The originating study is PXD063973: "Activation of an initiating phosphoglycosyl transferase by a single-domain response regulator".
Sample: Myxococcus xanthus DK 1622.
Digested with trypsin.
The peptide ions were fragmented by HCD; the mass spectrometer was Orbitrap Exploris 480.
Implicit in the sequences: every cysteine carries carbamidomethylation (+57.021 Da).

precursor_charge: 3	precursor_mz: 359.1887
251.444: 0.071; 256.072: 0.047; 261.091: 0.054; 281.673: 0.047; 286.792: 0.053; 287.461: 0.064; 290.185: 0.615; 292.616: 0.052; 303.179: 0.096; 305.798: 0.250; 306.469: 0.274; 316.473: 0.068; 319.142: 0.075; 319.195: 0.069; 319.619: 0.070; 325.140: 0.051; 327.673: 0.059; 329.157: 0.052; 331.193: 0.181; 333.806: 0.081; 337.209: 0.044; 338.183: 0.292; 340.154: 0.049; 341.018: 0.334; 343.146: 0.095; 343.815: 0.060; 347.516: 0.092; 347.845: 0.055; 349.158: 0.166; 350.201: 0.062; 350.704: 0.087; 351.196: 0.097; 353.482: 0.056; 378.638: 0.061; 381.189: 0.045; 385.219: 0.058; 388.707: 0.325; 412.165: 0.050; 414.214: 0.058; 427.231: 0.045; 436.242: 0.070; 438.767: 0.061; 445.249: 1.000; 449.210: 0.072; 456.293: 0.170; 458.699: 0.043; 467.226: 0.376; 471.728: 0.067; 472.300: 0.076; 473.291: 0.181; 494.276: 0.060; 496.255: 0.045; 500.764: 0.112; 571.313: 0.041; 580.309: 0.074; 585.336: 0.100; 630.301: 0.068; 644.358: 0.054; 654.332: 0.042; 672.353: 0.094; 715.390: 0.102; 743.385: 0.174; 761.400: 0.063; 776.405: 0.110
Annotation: 319.20 is y3 +TAK, 331.19 is y5++ +RW, 776.41 is y6 +D, 388.71 is y6++, 445.25 is y7++ +I, 644.36 is y5-NH3, 436.24 is y7-H2O++, 500.76 is y8-H2O++, 385.22 is internal-IDR
Ranking:
* GEIDRWTAK, probability 0.95
PTMs: none
Elemental formula: C47H74N14O15
Calculated monoisotopic mass: 1074.5458 Da
Precursor mass error: -1.4 ppm
Share of listed intensity explained: 26%
Backbone bonds with an ion: 4 of 8
Protein match: SsrA-binding protein (smpB, Q1DAN7)
Position in protein: 99-107
Protein's organism: Myxococcus xanthus
Probable co-eluting peptide: HKDLLEYR, 3+, precursor 358.53. Ions: 338.18 is y2, 381.19 is b3, 467.23 is y3, 494.28 is b4, 580.31 is y4